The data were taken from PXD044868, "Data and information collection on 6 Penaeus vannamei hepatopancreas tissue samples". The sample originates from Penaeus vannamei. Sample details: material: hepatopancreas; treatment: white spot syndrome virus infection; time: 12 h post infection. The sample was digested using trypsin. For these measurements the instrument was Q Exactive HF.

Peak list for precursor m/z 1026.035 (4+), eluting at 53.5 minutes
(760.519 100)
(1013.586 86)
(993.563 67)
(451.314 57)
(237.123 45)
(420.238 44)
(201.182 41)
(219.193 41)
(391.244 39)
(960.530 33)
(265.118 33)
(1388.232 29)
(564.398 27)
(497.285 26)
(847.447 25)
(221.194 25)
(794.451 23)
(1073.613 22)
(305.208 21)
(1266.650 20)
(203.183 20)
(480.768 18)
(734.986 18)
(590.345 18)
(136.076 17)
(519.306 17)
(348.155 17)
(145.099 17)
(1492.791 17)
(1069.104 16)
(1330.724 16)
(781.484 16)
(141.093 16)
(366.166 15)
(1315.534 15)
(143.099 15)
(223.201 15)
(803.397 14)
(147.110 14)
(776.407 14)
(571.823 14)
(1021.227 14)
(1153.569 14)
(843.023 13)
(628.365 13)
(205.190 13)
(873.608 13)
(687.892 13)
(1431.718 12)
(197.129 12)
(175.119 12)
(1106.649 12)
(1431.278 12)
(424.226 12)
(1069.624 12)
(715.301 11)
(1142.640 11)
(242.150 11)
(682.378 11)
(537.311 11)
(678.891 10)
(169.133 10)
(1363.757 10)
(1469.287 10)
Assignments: 451.314 is y1, 564.398 is y2, 760.519 is y4, 873.608 is y5, 734.986 is y7++, 843.023 is y9++, 1013.586 is y12++, 265.118 is b2, 366.166 is b3, 715.301 is b6, 1315.534 is b12, 1069.104 is y13-NH3++, 348.155 is b3-H2O, 237.123 is a2, 136.076 is immonium Y
Hits: {"TYTYADAEGDVELSTFALQPEDTDYK(+304.21)IPVIK(+304.21)": "90%"}
Molecular formula: C172[13C]14H286N40[15N]2O61; Calculated monoisotopic mass: 4100.0979 Da; Source protein: Glucosylceramidase (C7M84_005257, A0A3R7P5P5); Measured neutral mass: 4100.111 Da; Residues whose order the peaks leave open: T1-Y2, Y4-D6, A7-E12, L13-Q19, P20-D22, T23-D24, Y25-K26, P28-V29